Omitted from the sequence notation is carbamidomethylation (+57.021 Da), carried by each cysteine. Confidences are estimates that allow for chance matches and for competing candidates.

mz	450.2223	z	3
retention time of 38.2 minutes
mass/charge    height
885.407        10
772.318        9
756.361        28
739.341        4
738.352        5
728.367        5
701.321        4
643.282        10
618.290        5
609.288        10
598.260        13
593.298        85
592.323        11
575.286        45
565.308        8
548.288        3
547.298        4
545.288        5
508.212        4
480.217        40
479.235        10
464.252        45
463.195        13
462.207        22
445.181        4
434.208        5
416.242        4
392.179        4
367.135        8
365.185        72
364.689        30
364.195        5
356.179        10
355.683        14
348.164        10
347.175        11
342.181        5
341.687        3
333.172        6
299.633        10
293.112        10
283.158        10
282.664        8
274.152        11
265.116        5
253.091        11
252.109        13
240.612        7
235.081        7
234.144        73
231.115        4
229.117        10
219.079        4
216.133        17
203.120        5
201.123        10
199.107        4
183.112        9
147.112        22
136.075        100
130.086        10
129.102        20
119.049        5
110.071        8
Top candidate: LN[Deamidated]HNLYEVMSK, 90%; or LNHN[Deamidated]LYEVMSK, 5%
Mods: deamidation on N2; Precursor error: -3.1 ppm; Protein match: Bridging integrator 2 (BIN2, Q9UBW5); Order not fixed by the main ion series: H3-N4
Assignments (first sequence):
136.075 immonium Y
593.298 b5
234.144 y2
365.185 y3
464.252 y4
575.286 b5-H2O
480.217 b4
756.361 b6
462.207 b4-H2O
147.112 y1
129.102 y1-H2O
216.133 y2-H2O
252.109 int. HN
463.195 b4-NH3
347.175 y3-H2O
253.091 int. N[Deamidated]H
229.117 b2
293.112 int. YE
609.288 y10-H2O 2+
885.407 b7
201.123 a2
130.086 y1-NH3
348.164 b3-H2O
565.308 a5
367.135 int. N[Deamidated]HN
110.071 immonium H
240.612 b4 2+
618.290 y10 2+
738.352 b6-H2O
265.116 int. YE-CO
434.208 b7-H2O 2+
728.367 a6
203.120 int. VM-CO
231.115 int. VM
392.179 int. YEV
739.341 b6-NH3
219.079 int. MS

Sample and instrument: The biological source of the sample is Homo sapiens. Enzyme: trypsin. These are HCD spectra.